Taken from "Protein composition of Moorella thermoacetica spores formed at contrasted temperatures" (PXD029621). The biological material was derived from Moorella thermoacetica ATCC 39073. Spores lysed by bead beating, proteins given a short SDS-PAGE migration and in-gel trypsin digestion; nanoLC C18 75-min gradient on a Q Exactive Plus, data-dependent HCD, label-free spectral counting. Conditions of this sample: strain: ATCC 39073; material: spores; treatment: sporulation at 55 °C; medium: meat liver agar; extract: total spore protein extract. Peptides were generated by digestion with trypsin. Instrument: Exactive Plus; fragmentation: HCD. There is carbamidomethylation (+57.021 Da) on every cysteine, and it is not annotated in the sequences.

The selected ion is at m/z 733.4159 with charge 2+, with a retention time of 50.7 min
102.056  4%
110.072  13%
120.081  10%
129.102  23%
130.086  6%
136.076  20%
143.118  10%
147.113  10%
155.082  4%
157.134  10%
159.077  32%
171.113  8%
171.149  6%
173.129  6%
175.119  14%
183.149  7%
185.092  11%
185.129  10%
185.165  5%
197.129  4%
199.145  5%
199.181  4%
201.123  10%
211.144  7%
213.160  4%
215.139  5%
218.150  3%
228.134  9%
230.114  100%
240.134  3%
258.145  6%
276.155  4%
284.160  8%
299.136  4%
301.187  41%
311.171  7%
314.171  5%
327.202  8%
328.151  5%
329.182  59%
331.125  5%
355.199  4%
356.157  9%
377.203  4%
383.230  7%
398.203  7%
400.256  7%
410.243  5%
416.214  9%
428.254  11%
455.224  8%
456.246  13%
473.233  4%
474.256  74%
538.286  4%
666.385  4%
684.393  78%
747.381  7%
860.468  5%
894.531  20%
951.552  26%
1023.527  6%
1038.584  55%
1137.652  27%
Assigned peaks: y1 147.113; y2 276.155; y3 377.203; y4 474.256; y6 684.393; y8 894.531; y9 951.552; y10 1038.584; y11 1137.652; b2 159.077; b3 230.114; b4 329.182; b5 428.254; y1-H2O 129.102; y1-NH3 130.086; y2-H2O 258.145; y4-H2O 456.246; y6-H2O 666.385; b4-H2O 311.171; b5-H2O 410.243; a4 301.187; a5 400.256; int(AV-CO) 143.118; int(GP) 155.082; int(AV) 171.113; int(VV-CO) 171.149; int(PI-CO) 183.149; int(VV) 199.145; int(PI) 211.144; int(GAV) 228.134; int(GAVV) 327.202; int(PTE) 328.151; int(SGPI) 355.199; int(PLPTE) 538.286; E immonium 102.056
Top candidate: TGAVVSGPIPLPTEK (confidence 99%)
Formula: C66H112N16O21
From protein: Small ribosomal subunit protein uS10 (rpsJ, Q2RFP6)
Residues: 32-46
Organism: Moorella thermoacetica
Precursor neutral mass: 1464.817 Da
Order not fixed by the main ion series: T1-G2, P8-I9, P10-L11